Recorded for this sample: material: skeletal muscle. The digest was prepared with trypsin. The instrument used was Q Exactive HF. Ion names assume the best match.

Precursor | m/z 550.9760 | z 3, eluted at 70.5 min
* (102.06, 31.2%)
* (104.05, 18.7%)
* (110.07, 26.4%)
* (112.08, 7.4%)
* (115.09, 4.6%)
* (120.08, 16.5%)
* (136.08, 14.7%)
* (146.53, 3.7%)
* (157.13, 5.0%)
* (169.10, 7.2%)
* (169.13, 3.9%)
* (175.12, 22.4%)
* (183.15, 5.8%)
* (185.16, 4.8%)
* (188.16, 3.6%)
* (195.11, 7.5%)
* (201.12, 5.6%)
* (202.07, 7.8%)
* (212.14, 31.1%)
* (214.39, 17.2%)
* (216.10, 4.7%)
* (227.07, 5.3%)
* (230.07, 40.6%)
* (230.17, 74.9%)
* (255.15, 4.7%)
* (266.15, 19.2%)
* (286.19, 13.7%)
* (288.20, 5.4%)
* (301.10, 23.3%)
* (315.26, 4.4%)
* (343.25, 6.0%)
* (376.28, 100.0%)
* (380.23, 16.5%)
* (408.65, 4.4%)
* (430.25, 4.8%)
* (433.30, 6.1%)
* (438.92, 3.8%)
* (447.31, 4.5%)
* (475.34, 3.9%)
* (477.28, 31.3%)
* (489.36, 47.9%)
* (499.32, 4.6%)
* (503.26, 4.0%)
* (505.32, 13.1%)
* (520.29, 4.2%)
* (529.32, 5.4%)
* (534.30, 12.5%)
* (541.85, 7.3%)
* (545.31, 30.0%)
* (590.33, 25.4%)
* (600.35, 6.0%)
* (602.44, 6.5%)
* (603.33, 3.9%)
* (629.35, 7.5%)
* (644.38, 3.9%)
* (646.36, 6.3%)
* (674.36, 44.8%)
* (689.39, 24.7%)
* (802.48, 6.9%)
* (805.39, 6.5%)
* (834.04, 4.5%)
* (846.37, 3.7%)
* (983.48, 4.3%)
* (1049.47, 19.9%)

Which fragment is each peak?
376.28 [y1 +K(tmt)] | 489.36 [y2 +I] | 602.44 [y3 +I] | 343.25 [b1 +(tmt)-I] | 545.31 [b3 +SD] | 674.36 [b4 +E] | 805.39 [b5 +M] | 1049.47 [b7 +ED] | 315.26 [a1] | 646.36 [a4] | 102.06 [immonium E] | 104.05 [immonium M] | 230.17 [intact tag]

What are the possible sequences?
(tmt)-ISDEMEDIIK(tmt) [0.99]

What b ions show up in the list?
b1, b3, b4, b5 and b7.

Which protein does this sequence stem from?
Gamma-glutamylcyclotransferase (Ggct, Q9D7X8), residues 172 to 181.